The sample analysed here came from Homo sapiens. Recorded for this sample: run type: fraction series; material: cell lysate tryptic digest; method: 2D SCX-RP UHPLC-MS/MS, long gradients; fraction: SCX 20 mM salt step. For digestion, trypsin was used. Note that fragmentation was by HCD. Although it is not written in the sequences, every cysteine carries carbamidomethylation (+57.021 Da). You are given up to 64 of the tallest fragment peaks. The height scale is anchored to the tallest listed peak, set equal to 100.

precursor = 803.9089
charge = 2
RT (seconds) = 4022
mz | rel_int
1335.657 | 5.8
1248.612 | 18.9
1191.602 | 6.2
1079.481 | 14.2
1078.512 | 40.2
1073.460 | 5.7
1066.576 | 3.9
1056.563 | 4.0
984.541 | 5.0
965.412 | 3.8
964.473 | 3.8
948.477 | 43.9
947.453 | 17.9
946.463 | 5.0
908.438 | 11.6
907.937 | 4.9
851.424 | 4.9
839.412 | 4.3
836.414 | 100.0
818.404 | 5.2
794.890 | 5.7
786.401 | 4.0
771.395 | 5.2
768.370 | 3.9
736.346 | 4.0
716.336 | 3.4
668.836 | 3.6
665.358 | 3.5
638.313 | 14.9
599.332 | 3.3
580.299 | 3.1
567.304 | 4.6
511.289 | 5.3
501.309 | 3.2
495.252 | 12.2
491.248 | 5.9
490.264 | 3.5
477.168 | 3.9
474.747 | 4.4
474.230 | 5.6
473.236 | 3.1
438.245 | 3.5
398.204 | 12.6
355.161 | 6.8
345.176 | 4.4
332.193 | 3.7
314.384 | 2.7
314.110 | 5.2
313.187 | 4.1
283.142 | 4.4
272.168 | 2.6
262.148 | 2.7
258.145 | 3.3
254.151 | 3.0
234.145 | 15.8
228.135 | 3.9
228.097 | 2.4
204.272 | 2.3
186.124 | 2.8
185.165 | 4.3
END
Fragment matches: 234.145 y2 | 491.248 y4 | 638.313 y5 | 836.414 y7 | 964.473 y8 | 1078.512 y9 | 1191.602 y10 | 1248.612 y11 | 1335.657 y12 | 771.395 b8 | 345.176 y3-H2O | 473.236 y4-H2O | 818.404 y7-H2O | 946.463 y8-H2O | 947.453 y8-NH3 | 474.230 y8-NH3^2 | 254.151 b3-H2O | 398.204 b5-H2O | 511.289 b6-H2O | 851.424 b9-NH3 | 794.890 p-H2O^2 | 228.135 int LN | 258.145 int SGL
Top candidate: LGTSGLNQPTFQQ[+0.9840]SK (prob. 55%); alternatively LGTSGLNQPTFQ[+0.9840]QSK (prob. 45%)
The site of the modification is ambiguous.
Source protein: CCR4-NOT transcription complex subunit 1 (CNOT1, A5YKK6); Position in protein: 809-823